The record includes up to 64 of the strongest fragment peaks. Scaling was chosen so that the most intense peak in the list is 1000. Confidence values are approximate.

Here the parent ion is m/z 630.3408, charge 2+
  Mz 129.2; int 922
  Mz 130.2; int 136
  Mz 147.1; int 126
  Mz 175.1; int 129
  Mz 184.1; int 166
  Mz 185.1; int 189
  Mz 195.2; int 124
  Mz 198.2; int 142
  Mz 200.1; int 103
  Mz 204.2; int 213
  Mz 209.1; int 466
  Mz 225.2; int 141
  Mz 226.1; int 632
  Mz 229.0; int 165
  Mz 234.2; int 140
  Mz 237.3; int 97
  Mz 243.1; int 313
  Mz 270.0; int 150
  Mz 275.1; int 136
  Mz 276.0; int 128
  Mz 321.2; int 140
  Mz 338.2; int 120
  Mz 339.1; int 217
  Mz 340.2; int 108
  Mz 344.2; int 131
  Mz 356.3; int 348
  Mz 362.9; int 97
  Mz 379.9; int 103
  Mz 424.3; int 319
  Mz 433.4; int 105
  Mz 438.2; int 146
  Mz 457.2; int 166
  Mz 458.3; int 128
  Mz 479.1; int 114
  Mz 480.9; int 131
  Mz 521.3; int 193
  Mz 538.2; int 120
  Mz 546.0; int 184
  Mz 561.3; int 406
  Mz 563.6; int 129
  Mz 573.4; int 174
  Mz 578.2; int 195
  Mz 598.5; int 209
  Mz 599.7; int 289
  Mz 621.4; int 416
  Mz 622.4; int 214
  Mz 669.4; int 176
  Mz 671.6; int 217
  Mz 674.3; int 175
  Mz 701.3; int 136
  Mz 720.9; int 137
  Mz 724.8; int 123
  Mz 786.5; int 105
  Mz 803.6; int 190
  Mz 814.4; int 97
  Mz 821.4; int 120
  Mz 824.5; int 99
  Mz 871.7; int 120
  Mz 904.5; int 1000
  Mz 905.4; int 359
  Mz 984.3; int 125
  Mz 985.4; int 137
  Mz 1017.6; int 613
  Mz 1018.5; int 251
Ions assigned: 147.1 y1 +K, 204.2 y2 +G, 424.3 y4 +GY, 561.3 y5 +H, 674.3 y6 +I, 803.6 y7 +E, 904.5 y8 +T, 1017.6 y9 +I, 573.4 y10 2+ +K, 243.1 b2 +NK, 356.3 b3 +I, 457.2 b4 +T, 129.2 y1-H2O, 786.5 y7-NH3, 225.2 b2-H2O, 226.1 b2-NH3, 338.2 b3-H2O, 621.4 precursor-H2O 2+, 905.4 y8 isotope, 1018.5 y9 isotope
Match: NKITEIHGYGK
P(correct): 99%
PTMs: none | Formula: C56H90N16O17 | Monoisotopic mass: 1258.6670 Da | Intensity explained: 51% | Organism: Mycolicibacterium smegmatis | Residues whose order the peaks leave open: G8-Y9

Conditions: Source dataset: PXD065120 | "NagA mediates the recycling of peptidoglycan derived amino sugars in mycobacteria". Organism(s): Mycolicibacterium smegmatis. Sample conditions: material: whole cells; medium: Middlebrook 7H9; time: mid-exponential phase (OD600 0.8); genotype: wild type. The digesting enzyme was trypsin. The instrument used was Orbitrap Fusion. Low-resolution MS/MS; allow 0.5 m/z on fragment masses.